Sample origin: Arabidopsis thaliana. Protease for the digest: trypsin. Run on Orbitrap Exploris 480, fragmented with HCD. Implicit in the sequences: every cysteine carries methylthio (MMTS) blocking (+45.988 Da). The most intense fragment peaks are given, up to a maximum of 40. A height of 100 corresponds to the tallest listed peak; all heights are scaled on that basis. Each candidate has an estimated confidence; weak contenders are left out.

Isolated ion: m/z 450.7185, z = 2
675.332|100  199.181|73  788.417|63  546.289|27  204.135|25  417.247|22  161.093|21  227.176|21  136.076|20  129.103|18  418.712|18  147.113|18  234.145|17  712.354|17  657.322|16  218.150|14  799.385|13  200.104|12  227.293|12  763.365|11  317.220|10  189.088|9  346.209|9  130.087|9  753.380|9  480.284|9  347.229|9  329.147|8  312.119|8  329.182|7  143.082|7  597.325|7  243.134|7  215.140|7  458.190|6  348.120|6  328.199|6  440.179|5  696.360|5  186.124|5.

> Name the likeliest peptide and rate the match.
  TSDSYLSK: 0.99

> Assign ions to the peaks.
* 147.113 = y1
* 234.145 = y2
* 347.229 = y3
* 597.325 = y5
* 712.354 = y6
* 799.385 = y7
* 189.088 = b2
* 129.103 = y1-H2O
* 130.087 = y1-NH3
* 161.093 = a2
* 136.076 = immonium Y

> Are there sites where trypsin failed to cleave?
There are none.

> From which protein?
DEAD-box ATP-dependent RNA helicase 25 (RH25, Q94C75), residues 72 to 79 (not unique: other genes encoding it, 4).

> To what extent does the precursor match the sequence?
With a calculated m/z of 450.7191, the error comes to -1.3 ppm.